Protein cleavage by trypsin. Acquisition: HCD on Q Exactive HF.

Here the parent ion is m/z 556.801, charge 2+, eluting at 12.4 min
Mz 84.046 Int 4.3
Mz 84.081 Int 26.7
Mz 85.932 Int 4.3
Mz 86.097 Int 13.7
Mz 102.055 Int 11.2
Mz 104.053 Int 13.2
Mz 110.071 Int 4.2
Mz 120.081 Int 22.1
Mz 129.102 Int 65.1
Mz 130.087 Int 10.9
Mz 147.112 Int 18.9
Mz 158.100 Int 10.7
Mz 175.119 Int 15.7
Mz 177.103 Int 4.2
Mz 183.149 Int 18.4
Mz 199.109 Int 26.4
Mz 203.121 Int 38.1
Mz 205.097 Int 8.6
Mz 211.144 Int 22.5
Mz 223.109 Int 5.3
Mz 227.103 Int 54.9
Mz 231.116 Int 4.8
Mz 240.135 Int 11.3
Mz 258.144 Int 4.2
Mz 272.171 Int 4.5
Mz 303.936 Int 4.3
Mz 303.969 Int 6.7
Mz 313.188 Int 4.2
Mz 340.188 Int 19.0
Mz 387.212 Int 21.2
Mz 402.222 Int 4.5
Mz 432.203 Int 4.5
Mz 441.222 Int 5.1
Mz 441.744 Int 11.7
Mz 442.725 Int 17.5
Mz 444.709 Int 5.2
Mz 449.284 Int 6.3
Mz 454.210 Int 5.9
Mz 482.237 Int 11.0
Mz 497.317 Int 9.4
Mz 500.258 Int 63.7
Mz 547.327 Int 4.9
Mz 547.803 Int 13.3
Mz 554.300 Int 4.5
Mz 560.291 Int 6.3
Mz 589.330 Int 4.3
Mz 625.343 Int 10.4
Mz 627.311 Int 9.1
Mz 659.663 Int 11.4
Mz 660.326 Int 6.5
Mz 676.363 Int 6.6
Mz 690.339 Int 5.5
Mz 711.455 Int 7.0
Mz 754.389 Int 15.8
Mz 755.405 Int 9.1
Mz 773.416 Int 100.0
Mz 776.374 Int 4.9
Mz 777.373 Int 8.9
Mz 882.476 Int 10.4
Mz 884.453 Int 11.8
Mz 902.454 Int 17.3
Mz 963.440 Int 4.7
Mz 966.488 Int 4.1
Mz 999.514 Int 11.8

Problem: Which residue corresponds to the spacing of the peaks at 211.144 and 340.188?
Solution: The peaks are 129.044 apart, matching glutamate (E) with residue mass 129.043.

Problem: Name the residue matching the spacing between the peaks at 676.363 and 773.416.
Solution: The peaks are 97.053 apart, matching proline (P) with residue mass 97.053.

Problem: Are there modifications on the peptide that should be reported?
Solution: Modifications to report: none.

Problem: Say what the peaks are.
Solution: y(1) = 147.112; y(5) = 589.330; y(6) = 676.363; y(7) = 773.416; y(7)^2 = 387.212; y(8) = 902.454; y(9) = 999.514; y(9)^2 = 500.258; b(2) = 211.144; b(3) = 340.188; b(9) = 966.488; y(1)-H2O = 129.102; y(1)-NH3 = 130.087; y(2)-H2O = 258.144; y(7)-H2O = 755.405; y(8)-H2O = 884.453; y(8)-H2O^2 = 442.725; a(2) = 183.149; int. PE-CO = 199.109; int. PE = 227.103; int. PSK = 313.188; int. PSKNAE = 627.311; imm(E-H2O) = 84.046; imm(K-NH3) = 84.081; imm(L/I) = 86.097; imm(E) = 102.055

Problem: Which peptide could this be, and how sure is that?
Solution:
1) LPEPSKNAEK [very high]

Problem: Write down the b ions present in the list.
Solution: b2, b3 and b9.

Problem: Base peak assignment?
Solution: Peak at m/z 773.416, assigned y(7): the last 7 residues (PSKNAEK), charge 1+.

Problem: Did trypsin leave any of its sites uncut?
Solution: 1; cleavage was missed after K6.